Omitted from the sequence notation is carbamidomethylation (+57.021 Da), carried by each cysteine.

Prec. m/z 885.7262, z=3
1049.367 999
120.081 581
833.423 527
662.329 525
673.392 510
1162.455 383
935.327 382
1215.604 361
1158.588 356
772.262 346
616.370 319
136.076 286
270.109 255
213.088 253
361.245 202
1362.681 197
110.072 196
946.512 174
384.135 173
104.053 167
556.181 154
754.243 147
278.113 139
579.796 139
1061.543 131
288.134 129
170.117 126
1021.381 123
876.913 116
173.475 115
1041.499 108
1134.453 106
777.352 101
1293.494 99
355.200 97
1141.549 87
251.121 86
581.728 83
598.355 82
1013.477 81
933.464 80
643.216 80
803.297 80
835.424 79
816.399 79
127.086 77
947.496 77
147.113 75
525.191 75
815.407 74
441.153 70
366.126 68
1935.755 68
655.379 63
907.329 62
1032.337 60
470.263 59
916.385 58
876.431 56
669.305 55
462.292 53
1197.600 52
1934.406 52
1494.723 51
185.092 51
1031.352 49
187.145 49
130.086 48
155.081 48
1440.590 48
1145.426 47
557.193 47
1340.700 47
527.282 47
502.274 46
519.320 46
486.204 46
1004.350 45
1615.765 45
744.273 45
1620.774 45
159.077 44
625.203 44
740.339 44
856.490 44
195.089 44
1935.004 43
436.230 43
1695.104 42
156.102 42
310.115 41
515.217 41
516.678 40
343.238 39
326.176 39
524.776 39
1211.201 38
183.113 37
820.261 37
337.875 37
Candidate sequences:
1) DMHGDSEYNIMFGPDICGPGTK(hib)K - 0.90
Mods: hydroxyisobutyrylation on K22
Elemental formula: C113H171N29O39S3
Theoretical neutral mass: 2654.1451 Da
Precursor mass error: +4.4 ppm
Intensity explained: 76%
Protein: Calreticulin (Calr, P14211)
Protein positions: 121-143
Taxon: Mus musculus
Precursor neutral mass: 2654.157 Da
Ions assigned: 1049.367 = b9, 120.081 = Imm-F, 833.423 = y7, 673.392 = y6, 1162.455 = b10, 935.327 = b8, 1215.604 = y11, 1158.588 = y10, 772.262 = b7, 616.370 = y5, 136.076 = Imm-Y, 270.109 = internal GPD, 213.088 = internal PD, 361.245 = y2, 1362.681 = y12, 110.072 = Imm-H, 946.512 = y8, 384.135 = b3, 104.053 = Imm-M, 556.181 = b5, 754.243 = b7-H2O, 278.113 = internal YN, 579.796 = y10^2, 1061.543 = y9, 1041.499 = y18-H2O^2, 1134.453 = a10, 1293.494 = b11, 1141.549 = y10-NH3, 581.728 = b10^2, 598.355 = y5-H2O, 933.464 = y16-H2O^2, 643.216 = b6, 816.399 = y7-NH3, 127.086 = internal GP-CO, 147.113 = y1, 525.191 = b9^2, 815.407 = y7-H2O, 441.153 = b4, 366.126 = b3-H2O, 655.379 = y6-H2O, 907.329 = a8, 1032.337 = b9-NH3, 470.263 = internal PGTK(hib), 462.292 = y3, 1197.600 = y11-H2O, 185.092 = internal PD-CO, 1031.352 = b9-H2O, 130.086 = y1-NH3, 155.081 = internal GP, 1145.426 = b10-NH3, 519.320 = y4, 486.204 = internal PDIC, 159.077 = internal GT, 625.203 = b6-H2O, 195.089 = internal HG, 310.115 = internal HGD, 516.678 = b9-NH3^2, 343.238 = y2-H2O

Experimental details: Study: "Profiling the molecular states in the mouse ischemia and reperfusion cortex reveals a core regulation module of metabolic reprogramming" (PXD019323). Sample organism: Mus musculus. Peptides were generated by digestion with trypsin. Fragment spectra were generated by HCD and measured on Q Exactive Plus.